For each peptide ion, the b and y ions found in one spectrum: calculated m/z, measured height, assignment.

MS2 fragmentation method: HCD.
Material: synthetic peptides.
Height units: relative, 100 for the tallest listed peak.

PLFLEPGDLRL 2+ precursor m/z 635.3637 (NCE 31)
132.102	20	y1
211.144	53	b2
288.203	6	y2
358.213	47	b3
401.287	42	y3
516.314	13	y4
573.336	4	y5
600.339	24	b5
670.388	100	y6
799.431	37	y7
912.515	32	y8
1059.583	55	y9
1172.667	12	y10

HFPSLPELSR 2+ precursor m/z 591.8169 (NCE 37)
175.119	10	y1
285.135	48	b2
340.182	5	b6++
375.235	5	y3
449.753	2	y8++
523.287	1	y9++
601.330	11	y5
714.414	2	y6
801.446	6	y7
898.499	100	y8
1045.568	9	y9

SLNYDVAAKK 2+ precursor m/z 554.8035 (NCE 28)
147.113	6	y1
201.123	34	b2
275.208	6	y2
315.166	12	b3
346.245	4	y3
397.724	2	y7++
417.282	8	y4
454.745	33	y8++
478.230	3	b4
511.287	8	y9++
516.350	13	y5
593.257	3	b5
631.377	31	y6
763.362	2	b7
794.441	40	y7
908.484	100	y8

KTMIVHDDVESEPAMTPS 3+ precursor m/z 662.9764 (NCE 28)
106.050	1	y1
203.103	100	y2
304.150	12	y3
470.731	3	b8++
474.274	1	b4
573.343	2	b5
584.787	4	b10++
628.303	4	b11++
692.824	14	b12++
710.402	2	b6
741.351	11	b13++
776.869	29	b14++
825.429	2	b7
842.389	11	b15++
892.913	11	b16++
1039.524	2	b9
1168.567	2	b10
1384.641	3	b12